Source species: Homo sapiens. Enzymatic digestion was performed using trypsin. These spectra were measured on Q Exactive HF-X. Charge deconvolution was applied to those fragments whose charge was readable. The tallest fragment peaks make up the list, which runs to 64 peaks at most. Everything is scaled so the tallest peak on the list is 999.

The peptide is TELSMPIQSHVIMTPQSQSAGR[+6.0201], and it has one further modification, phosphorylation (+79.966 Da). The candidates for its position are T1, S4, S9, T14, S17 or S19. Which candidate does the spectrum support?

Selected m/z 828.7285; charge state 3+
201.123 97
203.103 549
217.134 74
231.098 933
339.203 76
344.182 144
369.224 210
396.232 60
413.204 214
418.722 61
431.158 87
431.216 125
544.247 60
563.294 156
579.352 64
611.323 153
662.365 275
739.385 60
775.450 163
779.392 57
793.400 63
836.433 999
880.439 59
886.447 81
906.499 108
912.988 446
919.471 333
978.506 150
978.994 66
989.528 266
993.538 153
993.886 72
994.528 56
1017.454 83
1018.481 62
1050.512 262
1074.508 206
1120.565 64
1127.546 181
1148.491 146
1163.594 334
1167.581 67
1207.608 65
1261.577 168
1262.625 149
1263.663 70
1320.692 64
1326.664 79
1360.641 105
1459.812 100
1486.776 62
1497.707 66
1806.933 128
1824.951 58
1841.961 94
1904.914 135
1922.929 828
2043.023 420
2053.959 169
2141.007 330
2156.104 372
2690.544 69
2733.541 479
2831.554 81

Putting the modification on T14 matches y8^2 at 418.722, y6 at 611.323 and y8 at 836.433; putting it on S17 does not. With the modification on T14 there is a fit to y10 at 1148.491, y11 at 1261.577 and y12 at 1360.641; with it on S9 there is not. Evidence: y8^2 at 418.722, y6 at 611.323 and y8 at 836.433. Fits T14. Does not fit S19. site: T14 | peptide: TELSMPIQSHVIMT[+79.9663]PQSQSAGR[+6.0201].

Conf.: very high
Annotated peaks:
m/z 836.433: y8
m/z 231.098: b2
m/z 1922.929: y17
m/z 203.103: a2
m/z 912.988: y17-H3PO4^2
m/z 2043.023: y19-H3PO4
m/z 2156.104: y20-H3PO4
m/z 1163.594: y11-H3PO4
m/z 919.471: y9-H3PO4
m/z 2141.007: y19
m/z 662.365: int. PIQSHV
m/z 1050.512: y10-H3PO4
m/z 413.204: b4-H2O
m/z 1127.546: y20^2
m/z 2053.959: y18
m/z 1261.577: y11
m/z 563.294: int. PIQSH
m/z 611.323: y6
m/z 978.506: y18-H3PO4^2
m/z 1148.491: y10
m/z 344.182: b3
m/z 1904.914: y17-H2O
m/z 431.216: b4
m/z 1360.641: y12
m/z 201.123: int. LS
m/z 1017.454: y9
m/z 339.203: int. PIQ
m/z 1497.707: y13
m/z 1486.776: y14-H3PO4
m/z 1018.481: y18-H2O^2
m/z 418.722: y8^2
m/z 396.232: y4
m/z 739.385: y7
m/z 544.247: b5-H2O
m/z 1824.951: y17-H3PO4